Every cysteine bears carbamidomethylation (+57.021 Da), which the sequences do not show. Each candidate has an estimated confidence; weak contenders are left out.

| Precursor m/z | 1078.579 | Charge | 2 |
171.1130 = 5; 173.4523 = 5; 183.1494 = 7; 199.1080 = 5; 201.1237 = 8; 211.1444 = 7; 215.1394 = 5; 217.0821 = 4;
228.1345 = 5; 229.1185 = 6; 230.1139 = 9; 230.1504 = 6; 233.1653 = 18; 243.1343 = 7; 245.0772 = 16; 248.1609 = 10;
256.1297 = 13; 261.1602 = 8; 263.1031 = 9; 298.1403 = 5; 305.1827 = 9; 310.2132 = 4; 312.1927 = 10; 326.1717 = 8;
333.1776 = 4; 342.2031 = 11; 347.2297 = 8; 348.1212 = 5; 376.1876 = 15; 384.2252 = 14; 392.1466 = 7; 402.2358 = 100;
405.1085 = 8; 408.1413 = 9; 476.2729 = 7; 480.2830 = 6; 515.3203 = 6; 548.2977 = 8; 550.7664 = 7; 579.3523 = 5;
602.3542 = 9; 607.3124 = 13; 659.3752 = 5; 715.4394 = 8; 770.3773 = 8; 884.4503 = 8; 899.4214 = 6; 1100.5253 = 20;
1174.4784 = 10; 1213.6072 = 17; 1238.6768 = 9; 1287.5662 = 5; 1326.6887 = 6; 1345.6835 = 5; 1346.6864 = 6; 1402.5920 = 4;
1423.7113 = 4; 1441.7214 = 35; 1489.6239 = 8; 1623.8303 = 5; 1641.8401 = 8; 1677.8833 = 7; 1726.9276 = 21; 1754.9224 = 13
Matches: {"ELNERLESEIIDISLPGTK": 0.99}
Calculated mass: 2155.1372 Da; Matched intensity: 60%; Backbone bonds with an ion: 11 of 18; Source protein: Phenylalanine--tRNA ligase alpha subunit (pheS, Q8RHB4); Position in protein: 83-101; Organism: Fusobacterium nucleatum
Interpreted peaks: y2 (248.16); y3 (305.18); y4 (402.24); y5 (515.32); y6 (602.35); y7 (715.44); b2 (243.13); b7 (884.45); b9 (1100.53); b9^2 (550.77); b10 (1213.61); b10^2 (607.31); b11 (1326.69); b12 (1441.72); b14 (1641.84); b15 (1754.92); y2-18 (230.15); y4-18 (384.23); b12-18 (1423.71); b14-18 (1623.83); a2 (215.14); a15 (1726.93); int(LP-28) (183.15); int(IS) (201.12); int(LP) (211.14); int(ES) (217.08); int(LN) (228.13); int(ID) (229.12); int(PGT) (256.13); int(IID) (342.20)

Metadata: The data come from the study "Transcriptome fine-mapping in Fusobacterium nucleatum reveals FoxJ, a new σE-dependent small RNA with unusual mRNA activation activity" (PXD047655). Sample from Fusobacterium nucleatum subsp. nucleatum ATCC 23726. Sample conditions: strain: ATCC 23726; material: cells; genome: NZ_CP028109.1. Digestion was done with trypsin. Setup: Orbitrap Fusion, HCD.